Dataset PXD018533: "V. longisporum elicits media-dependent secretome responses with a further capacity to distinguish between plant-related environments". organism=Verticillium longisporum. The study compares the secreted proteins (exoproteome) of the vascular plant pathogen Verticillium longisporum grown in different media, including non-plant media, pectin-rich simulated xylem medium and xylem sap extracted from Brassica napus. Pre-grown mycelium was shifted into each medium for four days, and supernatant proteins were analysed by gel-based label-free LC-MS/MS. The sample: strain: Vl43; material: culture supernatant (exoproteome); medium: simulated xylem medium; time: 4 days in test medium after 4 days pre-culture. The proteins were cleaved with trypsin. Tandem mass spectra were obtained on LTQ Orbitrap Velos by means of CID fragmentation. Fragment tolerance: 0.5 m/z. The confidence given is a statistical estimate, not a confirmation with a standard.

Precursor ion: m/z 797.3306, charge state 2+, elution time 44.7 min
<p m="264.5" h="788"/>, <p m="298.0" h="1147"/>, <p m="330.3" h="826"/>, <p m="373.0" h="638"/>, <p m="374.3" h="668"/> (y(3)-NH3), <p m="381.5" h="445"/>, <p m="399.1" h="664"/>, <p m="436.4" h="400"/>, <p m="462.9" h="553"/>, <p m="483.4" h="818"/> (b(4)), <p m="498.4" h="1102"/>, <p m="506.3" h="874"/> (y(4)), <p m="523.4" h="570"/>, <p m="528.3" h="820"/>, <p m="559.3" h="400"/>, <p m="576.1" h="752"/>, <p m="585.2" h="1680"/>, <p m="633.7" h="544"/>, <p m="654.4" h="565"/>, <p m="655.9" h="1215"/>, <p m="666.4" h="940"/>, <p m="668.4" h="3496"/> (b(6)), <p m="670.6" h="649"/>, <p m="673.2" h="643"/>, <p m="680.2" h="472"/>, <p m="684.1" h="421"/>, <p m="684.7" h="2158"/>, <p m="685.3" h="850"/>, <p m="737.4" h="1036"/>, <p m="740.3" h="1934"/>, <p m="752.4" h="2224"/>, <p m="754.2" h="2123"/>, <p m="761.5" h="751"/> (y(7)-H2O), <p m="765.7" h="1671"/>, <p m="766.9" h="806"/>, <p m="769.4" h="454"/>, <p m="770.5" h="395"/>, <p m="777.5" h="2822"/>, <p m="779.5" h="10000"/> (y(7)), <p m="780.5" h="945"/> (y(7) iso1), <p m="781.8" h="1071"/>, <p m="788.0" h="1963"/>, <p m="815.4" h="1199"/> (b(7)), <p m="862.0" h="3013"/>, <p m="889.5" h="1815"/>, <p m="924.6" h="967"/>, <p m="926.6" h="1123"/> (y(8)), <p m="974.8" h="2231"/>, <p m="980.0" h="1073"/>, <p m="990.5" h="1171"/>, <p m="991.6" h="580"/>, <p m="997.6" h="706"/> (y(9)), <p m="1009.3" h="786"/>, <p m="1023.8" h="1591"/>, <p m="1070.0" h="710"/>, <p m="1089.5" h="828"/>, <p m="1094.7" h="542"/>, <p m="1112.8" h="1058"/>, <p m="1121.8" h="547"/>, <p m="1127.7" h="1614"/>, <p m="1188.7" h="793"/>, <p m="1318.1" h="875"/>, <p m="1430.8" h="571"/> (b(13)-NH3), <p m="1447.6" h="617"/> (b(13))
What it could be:
1. (-17.03)-QELENAFGSEDEDK, 90%
Theoretical neutral mass: 1592.6478 Da | Mass error: -0.7 ppm | Intensity explained: 28% | Backbone bonds with an ion: 6 of 13 | Measured neutral mass: 1592.647 Da